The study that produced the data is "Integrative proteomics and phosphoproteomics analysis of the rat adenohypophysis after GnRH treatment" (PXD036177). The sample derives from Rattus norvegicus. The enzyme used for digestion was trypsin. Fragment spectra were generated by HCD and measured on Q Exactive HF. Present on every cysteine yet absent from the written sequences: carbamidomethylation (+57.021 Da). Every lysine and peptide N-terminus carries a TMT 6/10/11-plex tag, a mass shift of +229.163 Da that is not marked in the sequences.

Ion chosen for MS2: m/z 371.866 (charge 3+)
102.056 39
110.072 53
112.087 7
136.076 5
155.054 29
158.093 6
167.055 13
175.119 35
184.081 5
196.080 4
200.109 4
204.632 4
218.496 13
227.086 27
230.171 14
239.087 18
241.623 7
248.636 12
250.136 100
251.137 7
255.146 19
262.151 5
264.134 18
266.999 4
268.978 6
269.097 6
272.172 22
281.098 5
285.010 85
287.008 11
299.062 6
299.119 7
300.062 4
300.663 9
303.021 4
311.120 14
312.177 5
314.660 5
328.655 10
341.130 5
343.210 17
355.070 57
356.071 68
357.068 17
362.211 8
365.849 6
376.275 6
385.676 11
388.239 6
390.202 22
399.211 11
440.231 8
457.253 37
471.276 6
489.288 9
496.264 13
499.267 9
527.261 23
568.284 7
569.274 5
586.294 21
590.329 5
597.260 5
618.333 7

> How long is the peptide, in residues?
Length: 8 residues.

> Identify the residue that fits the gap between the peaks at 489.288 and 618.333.
The gap is 129.045, which matches glutamate (E), residue mass 129.043.

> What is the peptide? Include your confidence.
GTTEPHSR
Chance of being right: 0.99
Not ruled out: n/a

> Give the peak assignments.
imm H	110.072
imm E	102.056
y1	175.119
tag ion	230.171
y4	496.264
y4 2+	248.636
y3	399.211
b3	489.288
imm R-NH3	112.087
b4	618.333
y1-NH3	158.093
b2	388.239
b3-H2O	471.276
y2	262.151
y3 2+	200.109

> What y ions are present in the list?
y1, y2, y3 and y4.

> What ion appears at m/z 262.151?
You are looking at y2 at m/z 262.151, which corresponds to the last 2 residues (SR), charge 1+.

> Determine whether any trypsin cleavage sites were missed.
Missed cleavages: none.